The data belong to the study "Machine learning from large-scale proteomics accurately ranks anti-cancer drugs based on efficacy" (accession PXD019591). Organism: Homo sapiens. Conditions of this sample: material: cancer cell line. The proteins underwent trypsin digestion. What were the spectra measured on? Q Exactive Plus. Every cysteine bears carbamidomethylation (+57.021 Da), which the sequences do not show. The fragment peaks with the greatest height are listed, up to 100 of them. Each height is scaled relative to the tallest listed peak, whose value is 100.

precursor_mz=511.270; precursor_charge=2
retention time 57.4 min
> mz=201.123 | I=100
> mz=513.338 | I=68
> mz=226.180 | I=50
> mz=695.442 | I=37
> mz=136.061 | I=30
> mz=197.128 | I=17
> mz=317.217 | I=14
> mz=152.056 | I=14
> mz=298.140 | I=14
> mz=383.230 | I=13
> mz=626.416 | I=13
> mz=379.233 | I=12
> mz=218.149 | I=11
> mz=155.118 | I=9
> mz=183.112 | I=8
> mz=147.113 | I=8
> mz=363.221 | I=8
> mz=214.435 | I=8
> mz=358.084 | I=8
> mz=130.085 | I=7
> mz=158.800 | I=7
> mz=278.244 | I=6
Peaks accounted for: y_1-NH3+ (130.085), y_1+ (147.113), internal-PV (197.128), a_2+ (201.123), y_2+ (218.149), b_3-H3PO4+ (298.140), y_3+ (317.217), y_5+ (513.338), y_6+ (626.416), y_7-H3PO4+ (695.442)
Best hit: DLS[Phospho]LPVVAK (secure)
Modifications: phosphorylation on S3
Molecular formula: C43H77N10O16P
Monoisotopic mass: 1020.5257 Da
Explained intensity: 63%
Backbone bonds with an ion: 5 of 8
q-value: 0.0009
Observed mass: 1020.525 Da
Residues the ladder does not order: D1-S3, P5-V6